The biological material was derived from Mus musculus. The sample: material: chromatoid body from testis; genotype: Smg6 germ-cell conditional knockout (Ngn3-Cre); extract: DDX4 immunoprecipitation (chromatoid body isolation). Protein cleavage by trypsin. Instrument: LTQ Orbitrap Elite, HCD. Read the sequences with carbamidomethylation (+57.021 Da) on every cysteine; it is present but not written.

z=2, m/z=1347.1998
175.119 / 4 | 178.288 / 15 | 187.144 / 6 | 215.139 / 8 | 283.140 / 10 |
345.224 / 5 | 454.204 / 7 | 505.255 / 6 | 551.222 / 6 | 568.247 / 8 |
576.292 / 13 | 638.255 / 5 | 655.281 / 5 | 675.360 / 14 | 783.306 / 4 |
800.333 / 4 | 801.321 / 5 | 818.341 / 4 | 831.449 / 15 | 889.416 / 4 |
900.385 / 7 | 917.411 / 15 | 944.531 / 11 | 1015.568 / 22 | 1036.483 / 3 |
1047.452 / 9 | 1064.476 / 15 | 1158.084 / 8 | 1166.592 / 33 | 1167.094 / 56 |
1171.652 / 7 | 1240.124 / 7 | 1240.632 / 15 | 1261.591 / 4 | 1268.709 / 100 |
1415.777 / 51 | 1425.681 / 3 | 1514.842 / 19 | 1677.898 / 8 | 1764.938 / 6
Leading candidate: TLFPGQGNNSYVFPGVALGVVACGLR [very strong]
Explained intensity: 82% | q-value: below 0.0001 | Protein: NADP-dependent malic enzyme (Me1, P06801) | Order taken from the database: T1-L2, P4-N9, G15-V16, G19-V20, G24-L25
Assignments: 175.119 y1 | 345.224 y3 | 505.255 y4 | 576.292 y5 | 675.360 y6 | 831.449 y8 | 944.531 y9 | 1015.568 y10 | 1171.652 y12 | 1268.709 y13 | 1415.777 y14 | 1514.842 y15 | 1677.898 y16 | 1764.938 y17 | 1166.592 y23^2 | 1240.124 y24^2 | 215.139 b2 | 1425.681 b13 | 1158.084 y23-NH3^2 | 1261.591 b12-NH3 | 187.144 a2 | 283.140 internal-PGQ | 454.204 internal-PGQGN | 568.247 internal-PGQGNN | 1167.094 y23^2 13C | 1240.632 y24^2 13C